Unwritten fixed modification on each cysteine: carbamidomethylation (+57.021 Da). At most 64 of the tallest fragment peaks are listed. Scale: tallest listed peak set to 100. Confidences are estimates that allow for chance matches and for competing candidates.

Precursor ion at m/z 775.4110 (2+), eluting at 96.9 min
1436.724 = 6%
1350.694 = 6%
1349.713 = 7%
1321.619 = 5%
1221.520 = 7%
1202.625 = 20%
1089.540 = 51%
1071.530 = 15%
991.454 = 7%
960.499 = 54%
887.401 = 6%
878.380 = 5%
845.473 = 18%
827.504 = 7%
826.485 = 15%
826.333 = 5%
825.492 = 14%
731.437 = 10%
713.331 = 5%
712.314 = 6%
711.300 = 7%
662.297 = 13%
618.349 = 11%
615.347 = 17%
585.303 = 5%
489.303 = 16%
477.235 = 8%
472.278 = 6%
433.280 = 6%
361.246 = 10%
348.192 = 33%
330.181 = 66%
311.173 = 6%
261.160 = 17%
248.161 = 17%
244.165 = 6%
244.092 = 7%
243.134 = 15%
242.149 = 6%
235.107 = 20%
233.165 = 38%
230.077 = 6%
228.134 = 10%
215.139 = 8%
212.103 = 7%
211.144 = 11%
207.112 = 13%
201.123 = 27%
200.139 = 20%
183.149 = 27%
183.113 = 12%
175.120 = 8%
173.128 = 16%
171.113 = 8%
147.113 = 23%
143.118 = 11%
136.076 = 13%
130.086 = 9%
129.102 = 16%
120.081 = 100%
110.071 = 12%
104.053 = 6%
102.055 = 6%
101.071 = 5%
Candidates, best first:
  ISFLEN(deam)NLEQLTK 0.95
Modifications: deamidation on N6 | Matched intensity: 73% | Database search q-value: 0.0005 | Order not fixed by the main ion series: none
Peak labels: 101.071 (imm Q), 102.055 (imm E), 120.081 (imm F), 129.102 (y1-H2O), 130.086 (y1-NH3), 147.113 (y1), 173.128 (a2), 183.113 (b2-H2O), 200.139 (internal-NL-CO), 201.123 (b2), 207.112 (internal-SF-CO), 215.139 (internal-LT), 228.134 (internal-NL), 230.077 (internal-N(deam)N), 233.165 (internal-FL-CO), 235.107 (internal-SF), 242.149 (internal-QL), 243.134 (internal-LE), 248.161 (y2), 261.160 (internal-FL), 330.181 (b3-H2O), 348.192 (b3), 361.246 (y3), 472.278 (y4-NH3), 477.235 (internal-SFLE), 489.303 (y4), 618.349 (y5), 731.437 (y6), 845.473 (y7), 960.499 (y8), 1071.530 (y9-H2O), 1089.540 (y9), 1202.625 (y10), 1436.724 (y12)

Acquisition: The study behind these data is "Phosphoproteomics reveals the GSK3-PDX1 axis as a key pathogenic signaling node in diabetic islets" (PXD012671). The study covers Homo sapiens and Mus musculus. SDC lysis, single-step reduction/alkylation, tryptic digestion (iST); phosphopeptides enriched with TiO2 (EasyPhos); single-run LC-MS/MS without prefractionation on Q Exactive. The sample: material: pancreatic islets. The peptides result from digestion with trypsin. Recorded with HCD fragmentation (instrument: Q Exactive).